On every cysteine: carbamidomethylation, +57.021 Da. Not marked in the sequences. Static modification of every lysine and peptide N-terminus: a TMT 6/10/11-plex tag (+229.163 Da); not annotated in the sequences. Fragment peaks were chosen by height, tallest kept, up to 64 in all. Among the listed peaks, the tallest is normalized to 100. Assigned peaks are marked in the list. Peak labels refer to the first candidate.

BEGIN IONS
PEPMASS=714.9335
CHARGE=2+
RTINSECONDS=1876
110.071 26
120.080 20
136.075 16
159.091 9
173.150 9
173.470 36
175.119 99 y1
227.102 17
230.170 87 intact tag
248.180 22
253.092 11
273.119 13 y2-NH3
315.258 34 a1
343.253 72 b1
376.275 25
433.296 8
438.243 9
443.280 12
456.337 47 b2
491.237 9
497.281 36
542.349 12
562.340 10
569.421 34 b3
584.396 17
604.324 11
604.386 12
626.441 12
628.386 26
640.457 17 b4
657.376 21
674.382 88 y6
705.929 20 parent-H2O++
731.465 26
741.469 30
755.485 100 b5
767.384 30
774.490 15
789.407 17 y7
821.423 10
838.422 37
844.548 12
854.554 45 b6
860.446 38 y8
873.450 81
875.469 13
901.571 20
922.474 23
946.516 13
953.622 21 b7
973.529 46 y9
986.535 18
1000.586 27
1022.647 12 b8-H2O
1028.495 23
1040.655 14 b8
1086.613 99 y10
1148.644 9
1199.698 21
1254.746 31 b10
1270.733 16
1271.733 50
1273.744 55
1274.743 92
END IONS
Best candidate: ILLADVVSVDR, probability 99%
Chemical formula: C61[13C]4H114N15[15N]O19 | Monoisotopic mass: 1427.8551 Da | Source protein: non-specific serine/threonine protein kinase (CTHT_0023350, G0S4S4) | Location: 120-130 | Protein's organism: Chaetomium thermophilum | Stretches of unproven order: V9-D10

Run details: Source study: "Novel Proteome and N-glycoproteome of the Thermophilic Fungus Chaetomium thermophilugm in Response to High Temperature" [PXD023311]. Species: Thermochaetoides thermophila. The sample: strain: CGMCC 3.17990; material: mycelium; medium: CCM medium; time: 3 days growth; temperature: 30, 50 and 55 °C mixed in one TMT set; fraction: 9. Digested with trypsin. Peptides were fragmented with HCD and the spectra were recorded on Q Exactive Plus.